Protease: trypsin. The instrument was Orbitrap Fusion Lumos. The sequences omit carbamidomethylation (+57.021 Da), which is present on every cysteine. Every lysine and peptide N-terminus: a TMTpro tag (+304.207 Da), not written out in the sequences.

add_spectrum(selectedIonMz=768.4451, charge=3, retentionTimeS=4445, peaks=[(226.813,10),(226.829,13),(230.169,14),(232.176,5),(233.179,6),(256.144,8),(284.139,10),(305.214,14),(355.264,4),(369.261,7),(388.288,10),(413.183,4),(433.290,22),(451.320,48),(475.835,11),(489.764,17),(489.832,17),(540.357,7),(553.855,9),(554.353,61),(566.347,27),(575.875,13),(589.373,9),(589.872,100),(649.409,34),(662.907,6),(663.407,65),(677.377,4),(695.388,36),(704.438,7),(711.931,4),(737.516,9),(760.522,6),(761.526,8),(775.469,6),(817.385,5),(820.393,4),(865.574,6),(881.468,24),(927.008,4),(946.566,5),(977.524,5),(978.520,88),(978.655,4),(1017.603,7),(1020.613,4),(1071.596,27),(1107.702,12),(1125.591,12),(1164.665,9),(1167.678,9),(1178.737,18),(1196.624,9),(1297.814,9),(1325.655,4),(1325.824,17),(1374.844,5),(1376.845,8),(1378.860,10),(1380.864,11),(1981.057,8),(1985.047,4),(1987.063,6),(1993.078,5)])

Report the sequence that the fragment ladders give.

The precursor's neutral mass is 2302.313 Da, given m/z 768.4451 and charge 3+.

The y ions, taken from the C-terminus, build up from water plus a proton (19.018):
y1 451.320: +432.302 = K(+304.21)
y2 566.347: +115.027 = D
y3 695.388: +129.041 = E
y4 881.468: +186.080 = W
y5 978.520: +97.052 = P
y6 1125.591: +147.071 = F
y7 1196.624: +71.033 = A
Remainder from the last y ion to MH+: 1106.70 = a gap that this step does not resolve

The b series is read from the N-terminus and starts from a proton (1.007):
b1 737.516: +736.509 = K(+304.21) with the terminal +304.21
b2 865.574: +128.058 = Q
b3 978.655: +113.081 = L/I
b4 1107.702: +129.047 = E
b5 1178.737: +71.035 = A

The peptide assignment is KQIEAFPWEDK, for which the calculated mass is 2302.314 Da. Caveat: nothing in these steps tells L from I.

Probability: 99%
Ions assigned:
ion	m/z
y1	451.320
y2	566.347
y3	695.388
y4	881.468
y5	978.520
y5^2+	489.764
y6	1125.591
y7	1196.624
b1	737.516
b1^2+	369.261
b2	865.574
b2^2+	433.290
b3	978.655
b3^2+	489.832
b4	1107.702
b4^2+	554.353
b5	1178.737
b5^2+	589.872
b6^2+	663.407
b7^2+	711.931
b10^2+	927.008
y3-H2O	677.377
internal PW-CO	256.144
internal PW	284.139
internal PWE	413.183
intact tag	305.214